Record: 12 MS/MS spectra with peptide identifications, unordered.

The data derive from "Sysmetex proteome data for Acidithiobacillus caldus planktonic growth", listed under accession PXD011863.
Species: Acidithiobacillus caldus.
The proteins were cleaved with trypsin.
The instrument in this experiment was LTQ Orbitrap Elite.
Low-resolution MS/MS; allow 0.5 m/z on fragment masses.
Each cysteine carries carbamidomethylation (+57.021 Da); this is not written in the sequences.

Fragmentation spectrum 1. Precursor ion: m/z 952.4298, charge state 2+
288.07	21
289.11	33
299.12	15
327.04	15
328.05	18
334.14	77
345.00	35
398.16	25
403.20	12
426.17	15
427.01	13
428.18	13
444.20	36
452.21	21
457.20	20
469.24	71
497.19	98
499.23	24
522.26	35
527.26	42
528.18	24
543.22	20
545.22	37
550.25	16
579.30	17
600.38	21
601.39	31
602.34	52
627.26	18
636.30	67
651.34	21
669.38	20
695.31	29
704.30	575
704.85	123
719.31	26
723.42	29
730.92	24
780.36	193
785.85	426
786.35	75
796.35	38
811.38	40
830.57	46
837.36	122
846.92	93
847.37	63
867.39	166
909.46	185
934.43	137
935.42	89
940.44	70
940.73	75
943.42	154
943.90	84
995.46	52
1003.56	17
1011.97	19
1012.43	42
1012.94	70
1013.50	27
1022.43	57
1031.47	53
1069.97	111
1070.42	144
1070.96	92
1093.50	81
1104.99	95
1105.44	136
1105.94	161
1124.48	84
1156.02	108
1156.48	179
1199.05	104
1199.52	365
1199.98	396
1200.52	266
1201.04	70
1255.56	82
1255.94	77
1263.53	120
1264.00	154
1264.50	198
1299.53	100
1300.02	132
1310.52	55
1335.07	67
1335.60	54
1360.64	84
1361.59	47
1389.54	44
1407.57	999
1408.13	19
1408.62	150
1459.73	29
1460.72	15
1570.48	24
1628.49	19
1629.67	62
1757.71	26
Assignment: VAYYPGCALEGSGGPYDK [99%]
Annotation: 334.14 b3, 469.24 a4, 497.19 b4, 522.26 y4, 579.30 y5, 636.30 y6, 651.34 b6, 704.30 y14(2+), 723.42 y7, 780.36 y8, 785.85 y15(2+), 811.38 b7, 867.39 y16(2+), 909.46 y9, 943.42 p-H2O(2+), 995.46 b9, 1022.43 y10, 1093.50 y11, 1124.48 b10, 1310.52 y13, 1389.54 y14-H2O, 1407.57 y14, 1757.71 b17

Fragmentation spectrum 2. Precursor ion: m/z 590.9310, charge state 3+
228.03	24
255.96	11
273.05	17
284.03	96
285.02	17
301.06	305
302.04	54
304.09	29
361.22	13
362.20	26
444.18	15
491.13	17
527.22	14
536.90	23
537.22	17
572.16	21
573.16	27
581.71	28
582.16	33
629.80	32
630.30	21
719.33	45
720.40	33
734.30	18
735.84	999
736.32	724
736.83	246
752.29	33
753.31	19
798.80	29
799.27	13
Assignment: YHPDRNPGDSQAEER [90%]
Annotation: 284.03 b2-NH3, 301.06 b2, 304.09 y2, 629.80 y11(2+), 719.33 y6, 735.84 y13(2+), 798.80 b14(2+)

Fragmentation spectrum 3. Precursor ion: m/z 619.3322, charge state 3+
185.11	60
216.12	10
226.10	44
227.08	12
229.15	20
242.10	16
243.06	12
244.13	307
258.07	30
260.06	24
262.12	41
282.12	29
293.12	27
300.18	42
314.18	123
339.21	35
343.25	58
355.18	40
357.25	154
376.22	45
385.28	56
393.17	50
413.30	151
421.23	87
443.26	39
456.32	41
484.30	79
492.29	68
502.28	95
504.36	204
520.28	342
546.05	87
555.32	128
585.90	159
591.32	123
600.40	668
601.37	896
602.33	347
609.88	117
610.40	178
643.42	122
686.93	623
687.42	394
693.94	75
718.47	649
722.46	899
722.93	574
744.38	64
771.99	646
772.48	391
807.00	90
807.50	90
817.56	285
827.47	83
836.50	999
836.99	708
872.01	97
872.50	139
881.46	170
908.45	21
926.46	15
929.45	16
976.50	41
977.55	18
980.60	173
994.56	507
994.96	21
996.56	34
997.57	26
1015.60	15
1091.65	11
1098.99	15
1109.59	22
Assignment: LAEVASDGLDLLDRVNR [99%]
Annotation: 185.11 b2, 314.18 b3, 413.30 b4, 443.26 y7(2+), 456.32 a5, 484.30 b5, 585.90 y10(2+), 643.42 y11(2+), 686.93 y12(2+), 722.46 y13(2+), 771.99 y14(2+), 772.48 y6, 827.47 y15-H2O(2+), 836.50 y15(2+), 872.01 y16(2+)

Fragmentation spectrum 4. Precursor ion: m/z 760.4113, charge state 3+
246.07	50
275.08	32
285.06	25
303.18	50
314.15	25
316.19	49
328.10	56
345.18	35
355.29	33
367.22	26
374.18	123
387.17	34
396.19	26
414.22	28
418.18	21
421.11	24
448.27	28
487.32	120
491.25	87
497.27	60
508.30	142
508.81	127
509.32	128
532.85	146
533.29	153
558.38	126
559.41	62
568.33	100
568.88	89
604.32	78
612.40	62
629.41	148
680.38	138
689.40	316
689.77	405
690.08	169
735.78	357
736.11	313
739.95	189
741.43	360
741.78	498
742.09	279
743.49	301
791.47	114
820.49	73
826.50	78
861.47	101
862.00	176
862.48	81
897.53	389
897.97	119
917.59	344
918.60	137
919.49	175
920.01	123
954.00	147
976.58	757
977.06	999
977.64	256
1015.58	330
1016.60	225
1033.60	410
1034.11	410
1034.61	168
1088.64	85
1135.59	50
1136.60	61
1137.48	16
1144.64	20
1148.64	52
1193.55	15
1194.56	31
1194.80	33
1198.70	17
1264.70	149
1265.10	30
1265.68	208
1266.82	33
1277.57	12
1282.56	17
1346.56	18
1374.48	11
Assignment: MPLLGAPAELAAEPFAAAALAQR [90%]
Annotation: 303.18 y2, 314.15 a3, 374.18 y3, 487.32 y4, 508.30 y10(2+), 533.29 b11(2+), 558.38 y5, 568.33 b12(2+), 612.40 y6-NH3, 629.41 y6, 680.38 b7, 791.47 y16-H2O(2+), 861.47 b18(2+), 954.00 b20(2+), 1015.58 y10, 1016.60 y10 13C, 1135.59 b12, 1144.64 y11, 1264.70 b13

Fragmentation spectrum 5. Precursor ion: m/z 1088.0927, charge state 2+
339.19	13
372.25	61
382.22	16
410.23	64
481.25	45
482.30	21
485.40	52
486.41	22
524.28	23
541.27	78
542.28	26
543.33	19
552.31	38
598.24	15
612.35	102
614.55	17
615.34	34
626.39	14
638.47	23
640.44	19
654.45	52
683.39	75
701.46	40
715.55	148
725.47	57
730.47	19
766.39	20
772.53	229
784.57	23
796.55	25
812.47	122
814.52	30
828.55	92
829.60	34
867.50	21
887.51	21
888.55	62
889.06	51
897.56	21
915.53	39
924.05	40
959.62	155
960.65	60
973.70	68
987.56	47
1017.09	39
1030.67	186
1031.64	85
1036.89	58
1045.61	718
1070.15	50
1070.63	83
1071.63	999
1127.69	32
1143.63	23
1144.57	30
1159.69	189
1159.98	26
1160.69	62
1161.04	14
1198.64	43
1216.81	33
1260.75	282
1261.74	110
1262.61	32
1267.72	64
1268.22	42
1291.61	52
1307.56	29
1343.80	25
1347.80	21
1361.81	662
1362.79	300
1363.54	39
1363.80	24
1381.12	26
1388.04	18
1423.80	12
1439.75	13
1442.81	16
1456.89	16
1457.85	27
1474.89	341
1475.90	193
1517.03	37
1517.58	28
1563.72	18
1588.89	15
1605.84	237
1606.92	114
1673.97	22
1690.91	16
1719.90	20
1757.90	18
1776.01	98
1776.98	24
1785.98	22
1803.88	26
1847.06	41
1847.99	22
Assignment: AASVAGLMITTEAMITELPKK [99%]
Annotation: 382.22 b5-H2O, 485.40 y4, 486.41 y4 13C, 552.31 b7-H2O, 683.39 b8-H2O, 701.46 b8, 715.55 y6, 796.55 b9-H2O, 814.52 b9, 828.55 y7, 829.60 y7 13C, 888.55 y16(2+), 897.56 b10-H2O, 915.53 b10, 924.05 y17(2+), 959.62 y8, 960.65 y8 13C, 973.70 y18(2+), 1017.09 y19(2+), 1030.67 y9, 1031.64 y9 13C, 1127.69 b12-H2O, 1159.69 y10, 1198.64 b13-H2O, 1216.81 b13, 1260.75 y11, 1261.74 y11 13C, 1343.80 y12-H2O, 1347.80 b14, 1361.81 y12, 1362.79 y12 13C, 1442.81 b15-H2O, 1456.89 y13-H2O, 1457.85 y13-NH3, 1474.89 y13, 1475.90 y13 13C, 1588.89 y14-NH3, 1605.84 y14, 1606.92 y14 13C, 1690.91 b17, 1776.01 y16, 1776.98 y16 13C, 1785.98 b18-H2O, 1803.88 b18, 1847.06 y17, 1847.99 y17 13C

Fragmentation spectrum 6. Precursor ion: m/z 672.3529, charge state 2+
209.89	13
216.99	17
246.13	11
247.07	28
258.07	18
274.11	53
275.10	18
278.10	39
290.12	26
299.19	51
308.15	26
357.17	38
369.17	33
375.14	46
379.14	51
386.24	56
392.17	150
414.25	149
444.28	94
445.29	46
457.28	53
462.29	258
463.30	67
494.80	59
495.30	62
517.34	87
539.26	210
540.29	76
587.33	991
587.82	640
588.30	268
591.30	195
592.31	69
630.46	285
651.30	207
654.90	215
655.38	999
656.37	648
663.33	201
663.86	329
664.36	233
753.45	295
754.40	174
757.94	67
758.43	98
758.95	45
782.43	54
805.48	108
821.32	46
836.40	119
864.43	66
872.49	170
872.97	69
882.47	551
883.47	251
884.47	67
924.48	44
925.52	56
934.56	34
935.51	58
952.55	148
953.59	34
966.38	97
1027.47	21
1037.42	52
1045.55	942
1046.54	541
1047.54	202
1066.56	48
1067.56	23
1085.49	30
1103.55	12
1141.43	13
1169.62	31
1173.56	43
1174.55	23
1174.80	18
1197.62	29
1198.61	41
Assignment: GIKYETLFNMK [99%]
Annotation: 278.10 y2, 299.19 b3, 375.14 y3-NH3, 392.17 y3, 444.28 b4-H2O, 462.29 b4, 463.30 b4 13C, 539.26 y4, 540.29 y4 13C, 587.33 y9(2+), 591.30 b5, 592.31 b5 13C, 663.33 p-H2O(2+), 753.45 y6, 754.40 y6 13C, 805.48 b7, 864.43 y7-H2O, 882.47 y7, 883.47 y7 13C, 934.56 b8-H2O, 935.51 b8-NH3, 952.55 b8, 953.59 b8 13C, 1027.47 y8-H2O, 1045.55 y8, 1046.54 y8 13C, 1066.56 b9, 1067.56 b9 13C, 1169.62 a10, 1173.56 y9, 1174.55 y9 13C, 1197.62 b10

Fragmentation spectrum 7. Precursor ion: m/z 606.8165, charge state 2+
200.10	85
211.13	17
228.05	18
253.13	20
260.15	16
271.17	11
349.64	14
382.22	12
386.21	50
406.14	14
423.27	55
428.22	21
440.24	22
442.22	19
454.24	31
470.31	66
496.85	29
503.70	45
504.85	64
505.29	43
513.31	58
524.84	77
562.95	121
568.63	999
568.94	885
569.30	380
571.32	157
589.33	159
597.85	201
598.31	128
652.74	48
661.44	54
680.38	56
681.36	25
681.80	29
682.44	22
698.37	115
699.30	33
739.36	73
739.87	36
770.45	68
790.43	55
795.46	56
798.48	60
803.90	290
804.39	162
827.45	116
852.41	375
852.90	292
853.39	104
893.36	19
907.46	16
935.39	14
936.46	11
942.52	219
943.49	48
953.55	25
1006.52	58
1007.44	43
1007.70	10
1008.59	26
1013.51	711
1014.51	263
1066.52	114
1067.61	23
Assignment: AKADFQEYLK [99%]
Annotation: 200.10 b2, 253.13 b3-H2O, 271.17 b3, 386.21 b4, 423.27 y3, 505.29 a5, 571.32 y9(2+), 597.85 p-H2O(2+), 661.44 b6, 680.38 y5, 681.36 y5 13C, 790.43 b7, 827.45 y6, 942.52 y7, 943.49 y7 13C, 953.55 b8, 1013.51 y8, 1014.51 y8 13C, 1066.52 b9, 1067.61 b9 13C

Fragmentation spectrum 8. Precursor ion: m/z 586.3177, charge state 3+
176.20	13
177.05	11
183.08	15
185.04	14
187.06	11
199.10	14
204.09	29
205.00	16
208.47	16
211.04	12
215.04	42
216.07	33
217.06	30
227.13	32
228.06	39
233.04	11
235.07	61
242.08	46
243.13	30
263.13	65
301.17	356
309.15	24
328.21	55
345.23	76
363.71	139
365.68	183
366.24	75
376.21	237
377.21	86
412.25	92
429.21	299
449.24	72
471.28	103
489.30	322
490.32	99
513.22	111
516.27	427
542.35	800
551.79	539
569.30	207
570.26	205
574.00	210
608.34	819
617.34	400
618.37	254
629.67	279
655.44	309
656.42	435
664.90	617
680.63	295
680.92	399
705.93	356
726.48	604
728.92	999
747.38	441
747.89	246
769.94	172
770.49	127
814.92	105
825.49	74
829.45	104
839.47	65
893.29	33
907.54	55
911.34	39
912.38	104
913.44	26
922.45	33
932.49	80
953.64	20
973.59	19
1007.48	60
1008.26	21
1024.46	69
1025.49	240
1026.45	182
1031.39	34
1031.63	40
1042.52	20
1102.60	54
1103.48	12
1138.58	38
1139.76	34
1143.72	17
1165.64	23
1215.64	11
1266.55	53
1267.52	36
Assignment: GKGNPEYWVALIQPGK [99%]
Annotation: 204.09 y2, 301.17 y3, 328.21 y6(2+), 363.71 y7(2+), 412.25 y4-NH3, 429.21 y4, 516.27 b9(2+), 542.35 y5, 551.79 b10(2+), 608.34 b11(2+), 655.44 y6, 664.90 b12(2+), 726.48 y7, 728.92 b13(2+), 825.49 y8, 932.49 b8, 1031.63 b9, 1102.60 b10, 1103.48 b10 13C, 1215.64 b11

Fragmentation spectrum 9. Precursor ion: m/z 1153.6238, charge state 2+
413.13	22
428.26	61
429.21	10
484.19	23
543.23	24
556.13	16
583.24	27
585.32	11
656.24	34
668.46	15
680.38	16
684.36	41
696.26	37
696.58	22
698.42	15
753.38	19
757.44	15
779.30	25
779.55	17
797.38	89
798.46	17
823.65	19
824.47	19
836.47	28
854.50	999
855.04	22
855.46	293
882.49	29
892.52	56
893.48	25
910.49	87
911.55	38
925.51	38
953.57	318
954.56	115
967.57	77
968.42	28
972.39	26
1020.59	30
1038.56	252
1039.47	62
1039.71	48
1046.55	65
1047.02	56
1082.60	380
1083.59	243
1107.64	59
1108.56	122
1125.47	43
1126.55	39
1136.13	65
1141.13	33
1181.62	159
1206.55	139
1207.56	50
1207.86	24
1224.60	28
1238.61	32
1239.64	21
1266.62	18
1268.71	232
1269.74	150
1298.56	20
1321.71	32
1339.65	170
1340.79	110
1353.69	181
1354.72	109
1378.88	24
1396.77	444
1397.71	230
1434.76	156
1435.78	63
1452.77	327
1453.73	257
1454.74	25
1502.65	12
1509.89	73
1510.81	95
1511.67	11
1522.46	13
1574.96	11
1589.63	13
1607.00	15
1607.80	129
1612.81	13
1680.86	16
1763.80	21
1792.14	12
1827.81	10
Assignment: ITPWEAVLGASVEVPTLDGPVR [99%]
Annotation: 428.26 y4, 429.21 y4 13C, 543.23 y5, 656.24 y6, 680.38 b6-H2O, 757.44 y7, 779.30 b7-H2O, 797.38 b7, 798.46 b7 13C, 836.47 y8-H2O, 854.50 y8, 882.49 a8, 892.52 b8-H2O, 910.49 b8, 911.55 b8 13C, 953.57 y9, 954.56 y9 13C, 967.57 b9, 968.42 b9 13C, 1020.59 b10-H2O, 1038.56 b10, 1039.47 b10 13C, 1046.55 y20(2+), 1082.60 y10, 1083.59 y10 13C, 1107.64 b11-H2O, 1108.56 b11-NH3, 1125.47 b11, 1181.62 y11, 1206.55 b12-H2O, 1207.56 b12-H2O 13C, 1224.60 b12, 1268.71 y12, 1269.74 y12 13C, 1321.71 y13-H2O, 1339.65 y13, 1340.79 y13 13C, 1353.69 b13, 1354.72 b13 13C, 1396.77 y14, 1397.71 y14 13C, 1434.76 b14-H2O, 1452.77 b14, 1453.73 b14 13C, 1509.89 y15

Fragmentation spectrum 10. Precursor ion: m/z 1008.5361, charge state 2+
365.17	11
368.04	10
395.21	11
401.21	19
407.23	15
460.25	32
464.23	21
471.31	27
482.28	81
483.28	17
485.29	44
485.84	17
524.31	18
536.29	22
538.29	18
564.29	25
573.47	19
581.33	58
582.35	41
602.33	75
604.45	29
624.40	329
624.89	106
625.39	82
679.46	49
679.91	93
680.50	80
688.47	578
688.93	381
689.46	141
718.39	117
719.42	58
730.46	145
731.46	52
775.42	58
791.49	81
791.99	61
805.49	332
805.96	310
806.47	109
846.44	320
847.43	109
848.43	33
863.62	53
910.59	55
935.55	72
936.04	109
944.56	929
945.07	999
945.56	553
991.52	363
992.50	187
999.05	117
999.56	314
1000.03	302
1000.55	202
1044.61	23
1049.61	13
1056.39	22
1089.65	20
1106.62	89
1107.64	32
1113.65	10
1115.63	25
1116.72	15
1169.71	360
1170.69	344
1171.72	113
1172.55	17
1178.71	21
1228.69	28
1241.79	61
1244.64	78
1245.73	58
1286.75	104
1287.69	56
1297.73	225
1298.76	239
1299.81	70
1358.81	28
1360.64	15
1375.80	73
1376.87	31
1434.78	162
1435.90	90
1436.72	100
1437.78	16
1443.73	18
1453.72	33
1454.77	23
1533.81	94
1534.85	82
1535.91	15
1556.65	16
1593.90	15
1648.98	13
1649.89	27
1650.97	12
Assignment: VGQVAADIRGYRPPEPYK [90%]
Annotation: 407.23 y3, 536.29 y4, 624.40 b7-NH3, 688.47 y11(2+), 730.46 y6, 731.46 y6 13C, 805.49 b15(2+), 910.59 b9, 999.56 p-H2O(2+), 1089.65 y9-NH3, 1106.62 y9, 1107.64 y9 13C, 1244.64 y10-H2O, 1286.75 b12, 1287.69 b12 13C, 1358.81 y11-NH3, 1375.80 y11, 1376.87 y11 13C

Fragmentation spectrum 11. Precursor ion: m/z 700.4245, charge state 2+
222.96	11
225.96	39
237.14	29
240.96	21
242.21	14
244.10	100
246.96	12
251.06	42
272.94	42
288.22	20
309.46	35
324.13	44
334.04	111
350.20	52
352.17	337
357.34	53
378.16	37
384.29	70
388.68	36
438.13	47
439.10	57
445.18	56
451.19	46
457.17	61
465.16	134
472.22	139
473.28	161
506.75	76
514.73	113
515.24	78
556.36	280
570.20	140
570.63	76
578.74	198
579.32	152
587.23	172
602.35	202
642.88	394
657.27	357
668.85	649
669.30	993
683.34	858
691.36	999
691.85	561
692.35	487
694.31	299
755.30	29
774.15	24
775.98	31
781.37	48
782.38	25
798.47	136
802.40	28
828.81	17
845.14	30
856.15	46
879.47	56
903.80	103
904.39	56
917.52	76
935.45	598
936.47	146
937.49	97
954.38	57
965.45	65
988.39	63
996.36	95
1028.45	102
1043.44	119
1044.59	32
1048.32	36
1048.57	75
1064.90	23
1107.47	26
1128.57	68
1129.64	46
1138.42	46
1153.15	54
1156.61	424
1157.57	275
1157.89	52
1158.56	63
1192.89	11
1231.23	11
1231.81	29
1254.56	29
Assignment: SRIAKYPVQLPK [85%]
Annotation: 244.10 y2 or b2, 556.36 b5, 578.74 y10(2+) or b10(2+), 657.27 y11(2+), 691.36 p-H2O(2+), 798.47 b7-H2O, 1043.44 b9 or y9, 1128.57 a10, 1156.61 y10, 1157.57 y10 13C

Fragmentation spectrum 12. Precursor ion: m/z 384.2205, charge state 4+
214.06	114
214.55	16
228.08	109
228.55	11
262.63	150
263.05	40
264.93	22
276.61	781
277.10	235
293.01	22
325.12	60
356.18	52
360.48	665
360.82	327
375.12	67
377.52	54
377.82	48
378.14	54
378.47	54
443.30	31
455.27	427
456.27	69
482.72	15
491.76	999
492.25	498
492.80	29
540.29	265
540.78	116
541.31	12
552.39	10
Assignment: GRGALPPAKPTGQQR [90%]
Annotation: 214.06 b2, 228.08 b5(2+), 276.61 b6(2+), 360.48 b8(2+) or y10(3+), 443.30 y8(2+), 455.27 b5, 456.27 b5 13C, 491.76 y9(2+), 540.29 y10(2+)